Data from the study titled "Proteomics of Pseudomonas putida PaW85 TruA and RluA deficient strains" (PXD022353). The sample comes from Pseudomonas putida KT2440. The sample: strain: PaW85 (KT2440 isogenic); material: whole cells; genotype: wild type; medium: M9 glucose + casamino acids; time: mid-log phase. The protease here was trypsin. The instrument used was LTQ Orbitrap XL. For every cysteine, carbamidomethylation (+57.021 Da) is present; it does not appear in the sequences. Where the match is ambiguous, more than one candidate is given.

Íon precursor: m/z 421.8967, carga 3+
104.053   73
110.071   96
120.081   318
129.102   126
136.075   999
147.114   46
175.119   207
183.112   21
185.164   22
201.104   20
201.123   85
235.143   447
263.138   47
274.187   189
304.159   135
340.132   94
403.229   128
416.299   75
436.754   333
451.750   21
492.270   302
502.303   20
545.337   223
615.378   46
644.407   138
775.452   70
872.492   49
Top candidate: YVEPMVELRK
Assignment confidence: confident, 99%
Next best: none
Molecular formula: C57H94N14O16S
Theoretical neutral mass: 1262.6693 Da
Precursor error: -0.8 ppm
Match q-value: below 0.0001
Protein: Phosphate acetyltransferase (pta, Q88PS4)
Location: 450-459
Species: Pseudomonas putida
Observed mass: 1262.668 Da
Labelled peaks: [(136.075, "imm. Y"), (235.143, "a2"), (436.754, "y7++"), (492.270, "y8-H2O++"), (545.337, "y4"), (644.407, "y5"), (129.102, "y1-H2O"), (416.299, "y3"), (104.053, "imm. M"), (775.452, "y6"), (872.492, "y7"), (263.138, "b2"), (147.114, "y1")]